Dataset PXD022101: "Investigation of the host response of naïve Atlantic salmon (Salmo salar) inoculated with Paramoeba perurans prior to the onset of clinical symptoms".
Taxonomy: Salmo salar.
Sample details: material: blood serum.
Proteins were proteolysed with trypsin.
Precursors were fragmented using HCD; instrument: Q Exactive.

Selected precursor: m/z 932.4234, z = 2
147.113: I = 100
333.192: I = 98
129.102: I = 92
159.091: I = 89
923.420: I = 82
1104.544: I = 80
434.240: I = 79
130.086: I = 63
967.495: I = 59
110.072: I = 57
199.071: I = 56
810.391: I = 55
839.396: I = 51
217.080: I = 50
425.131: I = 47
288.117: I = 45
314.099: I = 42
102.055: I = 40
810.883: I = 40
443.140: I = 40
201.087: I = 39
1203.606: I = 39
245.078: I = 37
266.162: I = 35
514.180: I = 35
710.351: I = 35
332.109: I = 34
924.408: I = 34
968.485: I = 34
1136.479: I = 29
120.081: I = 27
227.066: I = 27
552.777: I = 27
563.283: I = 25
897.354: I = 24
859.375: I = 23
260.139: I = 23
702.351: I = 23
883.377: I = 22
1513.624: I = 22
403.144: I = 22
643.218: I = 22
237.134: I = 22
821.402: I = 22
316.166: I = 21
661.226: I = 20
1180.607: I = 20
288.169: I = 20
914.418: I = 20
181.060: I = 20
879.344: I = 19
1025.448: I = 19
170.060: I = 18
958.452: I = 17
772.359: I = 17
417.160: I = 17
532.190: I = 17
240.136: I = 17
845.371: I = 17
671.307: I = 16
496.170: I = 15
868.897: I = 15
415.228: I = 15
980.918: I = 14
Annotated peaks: y1 +K (147.113) | y2 +W (333.192) | y3 +T (434.240) | y4 +E (563.283) | y5 +F (710.351) | y6 +E (839.396) | y7 +K (967.495) | y8 +H (1104.544) | y8 2+ (552.777) | y9 +V (1203.606) | y11 2+ +AE (702.351) | y13 2+ +SE (810.391) | b2 +ED (245.078) | b3 +S (332.109) | b5 +EA (532.190) | b6 +E (661.226) | b8 +VH (897.354) | b9 +K (1025.448) | b14 2+ (859.375) | y1-H2O (129.102) | y1-NH3 (130.086) | y2-NH3 (316.166) | b2-H2O (227.066) | b3-H2O (314.099) | b4-H2O (443.140) | b5-H2O (514.180) | b6-H2O (643.218) | b8-H2O (879.344) | b10-H2O (1136.479) | b13-H2O (1513.624) | a1 (102.055) | a2 (217.080) | precursor-H2O 2+ (923.420) | int EA (201.087) | int VH (237.134) | int HK (266.162) | int SEA (288.117) | int DSEA (403.144) | int SEAE (417.160) | imm(H) (110.072) | imm(F) (120.081) | imm(W) (159.091)
Peptide call: EDSEAEVHKEFETWK (prob. 99%)
PTMs: none
Elemental formula: C82H118N20O30
Monoisotopic mass: 1862.8323 Da
Mass error: -0.0 ppm
Explained intensity: 77%
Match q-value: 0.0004
Protein match: Cystein proteinase inhibitor protein salarin (salarin, Q70SU8)
Position in protein: 24-38
Protein's organism: Salmo salar
Observed mass: 1862.832 Da
Peptide ends: one end was not made by the enzyme